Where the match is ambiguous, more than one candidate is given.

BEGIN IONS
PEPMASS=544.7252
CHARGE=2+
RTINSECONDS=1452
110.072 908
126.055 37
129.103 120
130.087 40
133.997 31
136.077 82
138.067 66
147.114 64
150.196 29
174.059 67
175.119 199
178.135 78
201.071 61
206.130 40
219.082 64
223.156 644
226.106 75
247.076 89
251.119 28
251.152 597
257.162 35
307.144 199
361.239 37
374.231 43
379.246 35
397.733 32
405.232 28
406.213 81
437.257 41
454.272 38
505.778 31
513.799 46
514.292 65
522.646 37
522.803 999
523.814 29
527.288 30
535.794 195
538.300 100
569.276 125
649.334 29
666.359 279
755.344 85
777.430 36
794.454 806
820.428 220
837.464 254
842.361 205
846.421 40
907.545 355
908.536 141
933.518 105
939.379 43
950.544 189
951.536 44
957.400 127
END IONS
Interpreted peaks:
147.114 → y1 +K
307.144 → y2 +C[Carbamidomethyl]
406.213 → y3 +V
569.276 → y4 +Y
755.344 → y6 +GE
957.400 → y8 +DS
247.076 → b2 +MD
129.103 → y1-H2O
130.087 → y1-NH3
939.379 → y8-H2O
219.082 → a2
136.077 → imm Y
Candidate: MDSGEYVC[Carbamidomethyl]K
Reliability: 90%
Alternative assignments: none close
Calculated monoisotopic mass: 1087.4314 Da; Explained intensity: 13%; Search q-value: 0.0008; Source protein: Titin (TTN, A0ABM5EUM0); Organism: Pogona vitticeps; Precursor neutral mass: 1087.436 Da; Order not fixed by the main ion series: G4-E5

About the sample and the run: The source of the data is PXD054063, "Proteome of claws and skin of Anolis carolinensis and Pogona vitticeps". Species listed for the study: Anolis carolinensis and Pogona vitticeps. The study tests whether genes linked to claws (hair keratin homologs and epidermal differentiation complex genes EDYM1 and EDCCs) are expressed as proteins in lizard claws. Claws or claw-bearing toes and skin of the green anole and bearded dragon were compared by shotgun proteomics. Sample conditions: material: back skin. Proteolysis was carried out with trypsin. Spectra from Orbitrap Exploris 480, fragmentation method HCD.